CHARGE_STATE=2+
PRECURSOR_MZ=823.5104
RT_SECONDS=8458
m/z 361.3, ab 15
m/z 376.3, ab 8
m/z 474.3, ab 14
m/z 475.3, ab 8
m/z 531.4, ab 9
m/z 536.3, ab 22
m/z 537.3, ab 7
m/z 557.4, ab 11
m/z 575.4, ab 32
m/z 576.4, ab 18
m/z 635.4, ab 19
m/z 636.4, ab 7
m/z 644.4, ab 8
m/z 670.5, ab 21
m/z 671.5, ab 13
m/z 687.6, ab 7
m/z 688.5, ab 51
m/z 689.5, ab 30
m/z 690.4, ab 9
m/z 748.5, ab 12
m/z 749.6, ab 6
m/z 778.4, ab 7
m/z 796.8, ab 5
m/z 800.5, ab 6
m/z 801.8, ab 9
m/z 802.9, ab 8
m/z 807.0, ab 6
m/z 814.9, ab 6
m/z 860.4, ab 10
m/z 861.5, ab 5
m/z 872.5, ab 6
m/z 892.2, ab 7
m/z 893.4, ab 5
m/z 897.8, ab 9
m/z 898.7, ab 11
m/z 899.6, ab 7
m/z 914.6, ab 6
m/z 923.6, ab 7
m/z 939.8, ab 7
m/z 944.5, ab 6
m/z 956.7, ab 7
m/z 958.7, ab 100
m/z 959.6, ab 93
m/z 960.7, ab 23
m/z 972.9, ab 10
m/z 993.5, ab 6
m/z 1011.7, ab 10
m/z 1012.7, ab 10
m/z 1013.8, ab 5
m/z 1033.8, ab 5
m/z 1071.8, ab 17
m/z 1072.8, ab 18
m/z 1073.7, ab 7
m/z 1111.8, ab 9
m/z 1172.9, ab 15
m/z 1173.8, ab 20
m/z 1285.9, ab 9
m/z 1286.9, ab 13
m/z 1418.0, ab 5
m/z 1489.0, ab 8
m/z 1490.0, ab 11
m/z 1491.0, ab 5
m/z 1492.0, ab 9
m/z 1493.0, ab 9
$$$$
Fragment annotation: 361.3 -> b1+, 376.3 -> y1+, 474.3 -> b2+, 536.3 -> y2+, 537.3 -> y2+ 13C, 557.4 -> b3-H2O+, 575.4 -> b3+, 635.4 -> y3+, 636.4 -> y3+ 13C, 670.5 -> b4-H2O+, 688.5 -> b4+, 689.5 -> b4+ 13C, 748.5 -> y4+, 749.6 -> y4+ 13C, 898.7 -> b6+, 899.6 -> b6+ 13C, 958.7 -> y6+, 1011.7 -> b7+, 1071.8 -> y7+, 1172.9 -> y8+, 1285.9 -> y9+
Suggested sequence: (tmt)-MLTLPILVC(cam)K(tmt) (prob. 99%)
Mods: a TMT 6/10/11-plex tag on the N-terminus, carbamidomethylation on C9 and a TMT 6/10/11-plex tag on K10
Molecular formula: C70[13C]8H138N14[15N]2O17S2
Theoretical neutral mass: 1645.0076 Da
Precursor error: -0.8 ppm
Intensity explained: 48%
Bonds covered: 8 of 9
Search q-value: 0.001

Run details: The sample was obtained from Homo sapiens. Enzyme used for proteolysis: trypsin. Instrument = Orbitrap Fusion; fragmentation = CID. MS2 resolution: low (0.5 m/z tolerance).